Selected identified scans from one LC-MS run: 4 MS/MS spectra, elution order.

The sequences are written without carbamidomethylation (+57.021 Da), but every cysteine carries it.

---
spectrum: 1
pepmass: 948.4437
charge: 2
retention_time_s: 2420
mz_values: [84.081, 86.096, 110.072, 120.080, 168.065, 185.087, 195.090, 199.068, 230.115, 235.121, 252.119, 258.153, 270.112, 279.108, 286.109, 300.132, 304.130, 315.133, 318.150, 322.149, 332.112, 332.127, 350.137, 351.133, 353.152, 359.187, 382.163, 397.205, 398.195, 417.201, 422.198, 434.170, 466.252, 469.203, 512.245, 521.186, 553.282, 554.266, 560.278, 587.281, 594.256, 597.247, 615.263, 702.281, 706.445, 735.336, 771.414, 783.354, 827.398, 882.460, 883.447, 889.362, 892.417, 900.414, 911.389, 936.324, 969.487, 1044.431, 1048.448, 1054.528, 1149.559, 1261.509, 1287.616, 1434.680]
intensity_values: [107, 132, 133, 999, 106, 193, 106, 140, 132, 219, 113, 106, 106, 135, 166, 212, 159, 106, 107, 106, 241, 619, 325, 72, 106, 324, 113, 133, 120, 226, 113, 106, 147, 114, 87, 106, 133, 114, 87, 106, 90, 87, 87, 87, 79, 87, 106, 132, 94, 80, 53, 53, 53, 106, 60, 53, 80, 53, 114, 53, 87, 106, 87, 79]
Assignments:
  359.187 y3 +PDK
  553.282 y5 +GH
  783.354 y7 +TE
  882.460 y8 +V
  969.487 y9 +S
  350.137 b3 +DSF
  332.127 b3-H2O
  322.149 a3
  417.201 internal ESVT
  84.081 imm(K-NH3)
  86.096 imm(L/I)
  110.072 imm(H)
  120.080 imm(F)
Peptide: DSFLFTSESVTEGHPDK (confidence 90%)

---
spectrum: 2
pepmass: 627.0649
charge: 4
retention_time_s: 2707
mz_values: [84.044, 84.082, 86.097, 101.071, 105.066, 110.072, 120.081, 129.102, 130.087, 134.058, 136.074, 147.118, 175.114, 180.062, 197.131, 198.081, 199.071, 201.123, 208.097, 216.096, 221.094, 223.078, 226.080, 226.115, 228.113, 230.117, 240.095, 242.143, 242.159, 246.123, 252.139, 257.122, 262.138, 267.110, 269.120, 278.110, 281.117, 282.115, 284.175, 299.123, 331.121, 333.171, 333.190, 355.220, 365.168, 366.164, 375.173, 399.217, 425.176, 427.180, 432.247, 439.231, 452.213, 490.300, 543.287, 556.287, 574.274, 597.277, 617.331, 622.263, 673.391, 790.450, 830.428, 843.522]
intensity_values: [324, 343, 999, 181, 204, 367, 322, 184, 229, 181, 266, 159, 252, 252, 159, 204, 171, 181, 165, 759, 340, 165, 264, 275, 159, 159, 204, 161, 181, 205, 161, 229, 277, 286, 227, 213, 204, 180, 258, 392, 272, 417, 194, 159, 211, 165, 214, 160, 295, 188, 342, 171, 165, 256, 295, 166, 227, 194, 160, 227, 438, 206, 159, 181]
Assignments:
  147.118 y1 +K
  262.138 y2 +D
  333.171 y3 +A
  432.247 y4 +V
  673.391 y6 +IQ
  843.522 y8 +GI
  216.096 b2 +SQ
  574.274 b6
  830.428 b9 +GQA
  129.102 y1-H2O
  130.087 y1-NH3
  543.287 y5-NH3
  198.081 b2-H2O
  199.071 b2-NH3
  269.120 b3-H2O
  556.287 b6-H2O
  257.122 internal GQA
  331.121 internal TND
  375.173 internal GM(+15.99)GI
  84.044 imm(Q-NH3)
  84.082 imm(K-NH3)
  86.097 imm(L/I)
  101.071 imm(Q)
Peptide: SQASSLGQAIANTNDGM(+15.99)GIIQVADK (confidence 90%)

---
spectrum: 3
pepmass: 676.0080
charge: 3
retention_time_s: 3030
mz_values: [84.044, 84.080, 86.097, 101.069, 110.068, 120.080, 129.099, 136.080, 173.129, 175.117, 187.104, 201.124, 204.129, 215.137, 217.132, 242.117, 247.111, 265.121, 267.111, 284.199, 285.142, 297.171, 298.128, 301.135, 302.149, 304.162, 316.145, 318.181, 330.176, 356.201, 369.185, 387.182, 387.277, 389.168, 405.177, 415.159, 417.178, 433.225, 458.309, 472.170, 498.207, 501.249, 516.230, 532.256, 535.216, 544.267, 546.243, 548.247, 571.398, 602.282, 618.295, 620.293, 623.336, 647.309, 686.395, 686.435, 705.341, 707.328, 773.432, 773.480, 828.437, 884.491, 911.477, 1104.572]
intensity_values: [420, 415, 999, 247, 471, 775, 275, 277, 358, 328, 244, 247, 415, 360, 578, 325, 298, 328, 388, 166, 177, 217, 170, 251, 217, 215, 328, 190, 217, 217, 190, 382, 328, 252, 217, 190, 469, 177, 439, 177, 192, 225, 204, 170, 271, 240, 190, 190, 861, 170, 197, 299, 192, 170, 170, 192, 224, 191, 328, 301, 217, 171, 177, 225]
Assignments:
  175.117 y1 +R
  387.277 y3 +VI
  458.309 y4 +A
  571.398 y5 +L
  686.435 y6 +D
  773.432 y7 +S
  1104.572 y10 +DSE
  884.491 y8-H2O
  544.267 y10-NH3²⁺
  647.309 b6-H2O
  265.121 a2
  284.199 internal LAV
  84.044 imm(E-H2O)
  86.097 imm(L/I)
Peptide: EYSATLVGTDSESDLAVIR (confidence 90%)

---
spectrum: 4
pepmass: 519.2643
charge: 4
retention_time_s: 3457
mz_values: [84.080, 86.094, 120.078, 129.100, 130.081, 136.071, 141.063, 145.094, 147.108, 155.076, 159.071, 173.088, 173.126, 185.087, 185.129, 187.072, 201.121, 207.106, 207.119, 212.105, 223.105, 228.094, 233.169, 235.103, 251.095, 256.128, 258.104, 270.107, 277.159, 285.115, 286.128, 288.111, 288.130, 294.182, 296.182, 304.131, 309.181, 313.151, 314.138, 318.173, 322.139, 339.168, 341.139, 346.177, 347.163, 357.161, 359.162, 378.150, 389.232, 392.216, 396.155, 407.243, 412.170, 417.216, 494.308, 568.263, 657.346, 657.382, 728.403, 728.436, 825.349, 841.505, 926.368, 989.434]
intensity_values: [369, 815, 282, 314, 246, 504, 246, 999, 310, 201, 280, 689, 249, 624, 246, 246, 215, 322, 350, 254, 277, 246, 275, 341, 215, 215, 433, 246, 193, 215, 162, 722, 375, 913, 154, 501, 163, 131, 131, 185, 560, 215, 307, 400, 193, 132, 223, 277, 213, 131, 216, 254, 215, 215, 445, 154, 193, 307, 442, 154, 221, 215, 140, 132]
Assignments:
  147.108 y1 +K
  294.182 y2 +F
  494.308 y4 +SI
  657.346 y5 +Y
  728.403 y6 +A
  841.505 y7 +L
  173.088 b2 +TA
  288.111 b3 +D
  359.162 b4 +A
  129.100 y1-H2O
  277.159 y2-NH3
  155.076 b2-H2O
  270.107 b3-H2O
  341.139 b4-H2O
  412.170 b5-H2O
  145.094 a2
  304.131 internal AYS-H2O
  322.139 internal AYS
  84.080 imm(K-NH3)
  86.094 imm(L/I)
  120.078 imm(F)
Peptide: TADAAGDGTTTATVLAYSIFK (confidence 90%)

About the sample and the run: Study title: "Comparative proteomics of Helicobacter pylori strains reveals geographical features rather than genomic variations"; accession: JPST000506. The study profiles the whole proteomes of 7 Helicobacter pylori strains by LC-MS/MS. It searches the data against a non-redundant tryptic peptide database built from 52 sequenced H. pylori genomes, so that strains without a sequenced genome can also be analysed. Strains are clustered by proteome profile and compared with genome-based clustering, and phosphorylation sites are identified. Bacterial cell lysates digested with trypsin, with phosphopeptide analysis; LC-MS/MS on Q Exactive and TripleTOF 5600 instruments. Sample details: organism: Helicobacter pylori. Protease for the digest: trypsin.